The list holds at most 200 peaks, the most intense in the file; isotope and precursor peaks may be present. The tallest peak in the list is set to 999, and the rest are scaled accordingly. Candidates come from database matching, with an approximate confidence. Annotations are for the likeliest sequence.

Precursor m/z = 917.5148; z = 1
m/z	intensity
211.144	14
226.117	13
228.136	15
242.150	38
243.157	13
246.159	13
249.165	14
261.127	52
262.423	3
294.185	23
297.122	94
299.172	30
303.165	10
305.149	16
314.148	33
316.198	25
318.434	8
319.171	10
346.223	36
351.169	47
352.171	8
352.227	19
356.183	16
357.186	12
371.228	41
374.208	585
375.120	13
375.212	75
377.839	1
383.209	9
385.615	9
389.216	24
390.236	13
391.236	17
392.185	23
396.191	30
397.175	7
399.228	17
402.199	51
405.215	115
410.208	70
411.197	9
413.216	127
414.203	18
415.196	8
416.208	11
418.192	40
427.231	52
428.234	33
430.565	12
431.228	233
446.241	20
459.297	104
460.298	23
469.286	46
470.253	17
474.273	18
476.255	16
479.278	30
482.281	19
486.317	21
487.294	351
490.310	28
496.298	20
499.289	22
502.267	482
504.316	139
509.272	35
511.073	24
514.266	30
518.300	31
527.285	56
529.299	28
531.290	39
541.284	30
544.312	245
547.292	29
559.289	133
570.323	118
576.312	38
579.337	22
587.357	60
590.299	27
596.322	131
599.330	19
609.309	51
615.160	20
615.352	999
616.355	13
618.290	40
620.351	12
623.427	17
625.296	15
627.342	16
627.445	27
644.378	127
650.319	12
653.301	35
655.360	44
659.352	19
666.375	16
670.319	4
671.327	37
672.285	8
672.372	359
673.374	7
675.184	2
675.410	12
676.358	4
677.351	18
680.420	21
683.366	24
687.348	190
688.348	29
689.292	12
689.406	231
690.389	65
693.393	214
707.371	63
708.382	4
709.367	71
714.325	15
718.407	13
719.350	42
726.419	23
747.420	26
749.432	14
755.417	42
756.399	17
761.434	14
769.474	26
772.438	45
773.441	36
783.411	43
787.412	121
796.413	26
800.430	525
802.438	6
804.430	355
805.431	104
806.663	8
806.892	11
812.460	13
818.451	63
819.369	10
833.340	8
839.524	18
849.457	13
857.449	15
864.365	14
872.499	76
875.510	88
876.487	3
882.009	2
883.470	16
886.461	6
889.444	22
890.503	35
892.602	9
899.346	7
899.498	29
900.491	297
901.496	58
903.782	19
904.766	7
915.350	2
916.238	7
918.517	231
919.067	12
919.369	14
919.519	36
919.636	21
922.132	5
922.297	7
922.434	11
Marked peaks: 211.144: b2, 228.136: y2-18, 242.150: int(LQ), 243.157: int(LQ) iso1, 261.127: int(PY), 299.172: int(LQG), 303.165: y3, 314.148: int(QGQ), 374.208: b3, 375.212: b3 iso1, 405.215: int(YLQ), 413.216: y4-18, 414.203: y4-17, 427.231: int(LQGQ), 431.228: y4, 459.297: a4, 460.298: a4 iso1, 469.286: b4-18, 487.294: b4, 502.267: int(PYLQ), 527.285: y5-17, 544.312: y5, 559.289: int(PYLQG), 587.357: a5, 615.352: b5, 616.355: b5 iso1, 644.378: a6, 672.372: b6, 673.374: b6 iso1, 687.348: int(PYLQGQ), 688.348: int(PYLQGQ) iso1, 707.371: y6, 708.382: y6 iso1, 772.438: a7, 773.441: a7 iso1, 783.411: b7-17, 787.412: y7-17, 800.430: b7, 804.430: y7, 805.431: y7 iso1, 899.498: parent-18, 900.491: parent-17, 901.496: parent-17 iso1
Leading candidate: LPYLQGQV (0.99)
Modifications: none
Calculated mass: 916.5018 Da
Precursor error: +6.2 ppm
Intensity explained: 62%
Organism: Homo sapiens
Neutral mass: 916.508 Da
Residues whose order the peaks leave open: none

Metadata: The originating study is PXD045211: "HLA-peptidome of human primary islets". Sample species: Homo sapiens. No digest: the peptides were measured without adding a protease. Instrument: timsTOF SCP.